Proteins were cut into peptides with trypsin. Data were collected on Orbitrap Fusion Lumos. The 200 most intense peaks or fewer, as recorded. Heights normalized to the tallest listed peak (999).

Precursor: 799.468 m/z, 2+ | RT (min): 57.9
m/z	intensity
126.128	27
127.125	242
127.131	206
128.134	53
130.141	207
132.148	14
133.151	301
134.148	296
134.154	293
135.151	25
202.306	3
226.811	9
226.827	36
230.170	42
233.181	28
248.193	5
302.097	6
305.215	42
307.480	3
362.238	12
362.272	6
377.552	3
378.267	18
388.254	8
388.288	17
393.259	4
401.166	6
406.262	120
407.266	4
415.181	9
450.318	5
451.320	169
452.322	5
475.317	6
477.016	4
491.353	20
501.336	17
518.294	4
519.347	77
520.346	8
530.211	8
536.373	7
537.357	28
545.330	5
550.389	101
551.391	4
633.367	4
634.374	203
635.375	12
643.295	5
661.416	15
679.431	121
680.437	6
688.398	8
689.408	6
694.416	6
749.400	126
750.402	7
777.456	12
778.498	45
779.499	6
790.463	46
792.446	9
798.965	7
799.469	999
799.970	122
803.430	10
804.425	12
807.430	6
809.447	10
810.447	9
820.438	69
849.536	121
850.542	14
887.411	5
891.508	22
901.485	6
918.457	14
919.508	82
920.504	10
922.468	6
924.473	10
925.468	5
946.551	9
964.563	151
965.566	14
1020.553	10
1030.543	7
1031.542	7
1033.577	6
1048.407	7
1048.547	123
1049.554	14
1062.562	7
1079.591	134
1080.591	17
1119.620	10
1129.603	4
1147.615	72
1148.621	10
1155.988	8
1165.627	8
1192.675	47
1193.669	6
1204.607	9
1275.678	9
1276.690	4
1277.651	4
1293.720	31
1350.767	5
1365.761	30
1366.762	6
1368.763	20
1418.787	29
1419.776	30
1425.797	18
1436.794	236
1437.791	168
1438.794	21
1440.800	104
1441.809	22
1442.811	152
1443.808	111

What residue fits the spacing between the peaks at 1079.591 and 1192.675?
A residue mass of 113.084, that of leucine or isoleucine (L/I), matches the observed gap of 113.084.

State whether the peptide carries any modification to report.
Yes. Modification entry: a TMTpro tag on the N-terminus, deamidation on N3 and a TMTpro tag on K9.

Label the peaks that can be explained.
451.320 y1 +K[TMTpro], 550.389 y2 +V, 679.431 y3 +E, 778.498 y4 +V, 849.536 y5 +A, 964.563 y6 +D, 1079.591 y7 +N[Deamidated], 1192.675 y8 +L, 406.262 b1 +[TMTpro]-T, 519.347 b2 +L, 634.374 b3 +N[Deamidated], 749.400 b4 +D, 820.438 b5 +A, 919.508 b6 +V, 1048.547 b7 +E, 1147.615 b8 +V, 661.416 y3-18, 946.551 y6-18, 1062.562 y7-17, 501.336 b2-18, 1030.543 b7-18, 1129.603 b8-18, 378.267 a1, 491.353 a2, 792.446 a5, 891.508 a6, 1020.553 a7, 1119.620 a8, 790.463 p-18^2, 799.469 p^2, 302.097 internal N[Deamidated]DA, 401.166 internal N[Deamidated]DAV, 415.181 internal LN[Deamidated]DA, 305.215 intact tag, 126.128 reporter, 127.125 reporter, 127.131 reporter, 128.134 reporter, 130.141 reporter, 132.148 reporter, 133.151 reporter, 134.148 reporter, 134.154 reporter, 135.151 reporter, 407.266 b1 iso1, 452.322 y1 iso1, 520.346 b2 iso1, 551.391 y2 iso1, 635.375 b3 iso1, 680.437 y3 iso1, 750.402 b4 iso1, 779.499 y4 iso1, 799.970 p^2 iso1, 850.542 y5 iso1, 920.504 b6 iso1, 965.566 y6 iso1, 1031.542 b7-18 iso1, 1049.554 b7 iso1, 1080.591 y7 iso1, 1148.621 b8 iso1, 1193.669 y8 iso1

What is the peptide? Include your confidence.
[TMTpro]-TLN[Deamidated]DAVEVK[TMTpro]
Reliability: 0.99

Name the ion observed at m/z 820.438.
The ion b5 accounts for m/z 820.438: the first 5 residues (TLNDA), charge 1+.